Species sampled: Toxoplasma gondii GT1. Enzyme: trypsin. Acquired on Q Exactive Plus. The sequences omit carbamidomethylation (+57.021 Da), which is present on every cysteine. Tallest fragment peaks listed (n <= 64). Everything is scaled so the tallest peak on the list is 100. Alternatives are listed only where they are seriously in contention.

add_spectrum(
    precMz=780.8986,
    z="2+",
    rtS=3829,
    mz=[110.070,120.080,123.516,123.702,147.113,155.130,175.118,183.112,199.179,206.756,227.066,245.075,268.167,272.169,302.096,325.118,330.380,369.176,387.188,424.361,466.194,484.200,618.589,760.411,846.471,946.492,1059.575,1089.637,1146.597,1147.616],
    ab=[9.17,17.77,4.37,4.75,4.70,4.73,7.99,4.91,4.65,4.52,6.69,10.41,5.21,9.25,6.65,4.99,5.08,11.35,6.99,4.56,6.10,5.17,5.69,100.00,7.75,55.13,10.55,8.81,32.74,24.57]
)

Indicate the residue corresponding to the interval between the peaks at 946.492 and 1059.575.
The gap amounts to 113.083; the matching residue is leucine or isoleucine (L/I) at residue mass 113.084.

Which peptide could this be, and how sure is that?
1. EDGLSLWPLFMPR [very strong]

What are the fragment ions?
y1 at 175.118; y2 at 272.169; y6 at 760.411; y7 at 946.492; y8 at 1059.575; y9 at 1146.597; b2 at 245.075; b3 at 302.096; b2-H2O at 227.066; b5-H2O at 484.200; imm. F at 120.080

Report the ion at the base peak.
The ion y6 gives the peak at m/z 760.411; it corresponds to the last 6 residues (PLFMPR), charge 1+.

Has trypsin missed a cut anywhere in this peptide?
Missed sites: 0.

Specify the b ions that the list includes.
b2 and b3.